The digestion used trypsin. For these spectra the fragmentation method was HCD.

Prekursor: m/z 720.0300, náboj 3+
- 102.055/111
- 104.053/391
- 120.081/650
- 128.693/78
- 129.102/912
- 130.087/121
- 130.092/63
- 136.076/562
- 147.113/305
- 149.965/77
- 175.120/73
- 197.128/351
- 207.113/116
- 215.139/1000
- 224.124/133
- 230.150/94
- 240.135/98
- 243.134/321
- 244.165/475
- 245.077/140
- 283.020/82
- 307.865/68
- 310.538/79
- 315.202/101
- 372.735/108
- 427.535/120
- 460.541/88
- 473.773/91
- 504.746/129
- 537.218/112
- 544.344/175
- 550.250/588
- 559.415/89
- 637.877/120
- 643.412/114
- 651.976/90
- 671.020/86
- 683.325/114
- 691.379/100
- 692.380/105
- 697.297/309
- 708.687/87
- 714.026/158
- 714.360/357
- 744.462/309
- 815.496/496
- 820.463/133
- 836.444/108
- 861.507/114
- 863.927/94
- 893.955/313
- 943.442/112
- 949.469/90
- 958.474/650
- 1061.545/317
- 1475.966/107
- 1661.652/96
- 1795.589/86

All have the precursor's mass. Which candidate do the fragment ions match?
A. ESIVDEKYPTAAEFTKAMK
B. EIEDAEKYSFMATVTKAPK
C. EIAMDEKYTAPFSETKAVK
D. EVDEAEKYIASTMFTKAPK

EIEDAEKYSFMATVTKAPK, candidate B. In terms of matched b and y ions, the counts are 1 for A, 13 for B, 3 for C and 4 for D.

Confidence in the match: secure, 99%
Annotation: 147.113 = y1 +K, 244.165 = y2 +P, 315.202 = y3 +A, 544.344 = y5 +TK, 643.412 = y6 +V, 744.462 = y7 +T, 372.735 = y7^2, 815.496 = y8 +A, 473.773 = y9^2 +M, 836.444 = y15^2, 893.955 = y16^2 +D, 958.474 = y17^2 +E, 243.134 = b2 +EI, 129.102 = y1-18, 130.087 = y1-17, 949.469 = y17-18^2, 102.055 = a1, 215.139 = a2, 714.026 = prec-18^3, 714.360 = prec-17^3, 230.150 = internal-TK, 245.077 = internal-ED, 104.053 = Imm-M, 120.081 = Imm-F, 136.076 = Imm-Y